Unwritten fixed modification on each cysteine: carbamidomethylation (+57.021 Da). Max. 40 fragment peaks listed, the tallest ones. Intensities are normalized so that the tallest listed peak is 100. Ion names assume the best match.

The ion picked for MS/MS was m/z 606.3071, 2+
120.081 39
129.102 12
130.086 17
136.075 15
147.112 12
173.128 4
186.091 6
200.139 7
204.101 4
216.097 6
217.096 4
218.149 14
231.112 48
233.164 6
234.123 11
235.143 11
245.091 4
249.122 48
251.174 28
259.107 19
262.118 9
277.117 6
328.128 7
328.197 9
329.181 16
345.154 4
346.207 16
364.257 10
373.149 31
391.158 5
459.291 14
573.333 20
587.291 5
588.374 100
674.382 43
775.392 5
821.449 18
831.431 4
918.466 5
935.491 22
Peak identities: 120.081 [Imm-F], 129.102 [y1-H2O], 130.086 [y1-NH3], 147.112 [y1], 200.139 [y2-H2O], 216.097 [internal TN], 218.149 [y2], 234.123 [internal FN-CO], 249.122 [a2], 259.107 [b2-H2O], 262.118 [internal FN], 277.117 [b2], 328.197 [y3-H2O], 329.181 [y3-NH3], 346.207 [y3], 373.149 [b3-H2O], 391.158 [b3], 459.291 [y4], 573.333 [y5], 674.382 [y6], 821.449 [y7], 918.466 [y8-NH3], 935.491 [y8]
Proposed sequence: EFNFTNLQAK (very high)
Modified residues: none; Elemental formula: C55H82N14O17; Calculated monoisotopic mass: 1210.5982 Da; Precursor mass error: +1.2 ppm; Backbone bonds with an ion: 8 of 9; Protein match: Nucleoporin NUP60 (NUP60, P39705); Observed mass: 1210.600 Da

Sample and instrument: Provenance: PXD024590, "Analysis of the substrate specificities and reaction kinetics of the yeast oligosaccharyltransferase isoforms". The sample comes from Saccharomyces cerevisiae. Sample conditions: strain: BY4742 derivative; material: purified oligosaccharyltransferase complex; genotype: OST3 complex only (ost6 deletion, OST3 overexpression, OST4-1D4 tag); extract: tryptic peptides, EndoH deglycosylated. enzyme=trypsin. The instrument was Q Exactive, and the fragmentation method was HCD.